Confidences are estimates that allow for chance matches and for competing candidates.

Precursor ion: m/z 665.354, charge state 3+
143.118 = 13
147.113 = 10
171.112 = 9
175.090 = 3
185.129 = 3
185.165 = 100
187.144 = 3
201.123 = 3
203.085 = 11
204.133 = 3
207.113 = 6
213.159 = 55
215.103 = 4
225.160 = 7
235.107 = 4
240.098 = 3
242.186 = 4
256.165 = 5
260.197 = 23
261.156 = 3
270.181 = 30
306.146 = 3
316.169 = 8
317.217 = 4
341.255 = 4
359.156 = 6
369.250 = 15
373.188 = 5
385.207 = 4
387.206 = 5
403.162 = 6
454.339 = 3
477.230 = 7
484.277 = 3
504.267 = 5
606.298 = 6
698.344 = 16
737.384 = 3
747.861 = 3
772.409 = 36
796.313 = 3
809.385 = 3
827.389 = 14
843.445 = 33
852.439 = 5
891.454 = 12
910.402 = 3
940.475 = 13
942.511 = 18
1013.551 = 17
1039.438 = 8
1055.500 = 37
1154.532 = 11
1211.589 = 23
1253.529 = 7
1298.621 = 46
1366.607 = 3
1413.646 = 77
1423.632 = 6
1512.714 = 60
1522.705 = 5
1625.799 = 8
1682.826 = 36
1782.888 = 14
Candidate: VIVGIVDSGVDIEHEDLKG
Posterior probability: 0.99
PTMs: none; Calculated mass: 1993.0368 Da; Matched intensity: 67%; Bonds covered: 13 of 18; Source protein: Subtilase family protein (SAMN05444388_101751, A0A1M5H8U8); Protein positions: 86-104; Species: Flavobacterium johnsoniae; Observed mass: 1993.040 Da; Peptide ends: one end was not made by the enzyme; Order taken from the database: V1-I2, G9-V10, H14-D16, K18-G19
Fragment ions: int GI-CO 143.118; int GI 171.112; a2+ 185.165; y2+ 204.133; b2+ 213.159; int VD 215.103; int LK 242.186; int IVG 270.181; y3+ 317.217; a4+ 341.255; int VDSG 359.156; b4+ 369.250; int GIVD 385.207; y11++ 606.298; y6+ 698.344; y14-H2O++ 747.861; y7-H2O+ 809.385; y7+ 827.389; y17++ 891.454; y8+ 940.475; y9+ 1055.500; y11+ 1211.589; y12+ 1298.621; y13+ 1413.646; y14+ 1512.714; y15+ 1625.799; y16+ 1682.826

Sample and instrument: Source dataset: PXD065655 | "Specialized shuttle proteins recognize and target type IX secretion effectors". The sample material stems from Flavobacterium johnsoniae. The sample: strain: CJ1827 (streptomycin-resistant derivative of ATCC 17061); material: cell lysate; medium: Casitone Yeast Extract (CYE); extract: anti-GFP co-immunoprecipitation after DSSO cross-linking. The protein sample was treated with trypsin for digestion. MS instrument: Q Exactive Plus. The peak lists were processed by MaxQuant, which moves fragments of known charge to their 1+ m/z.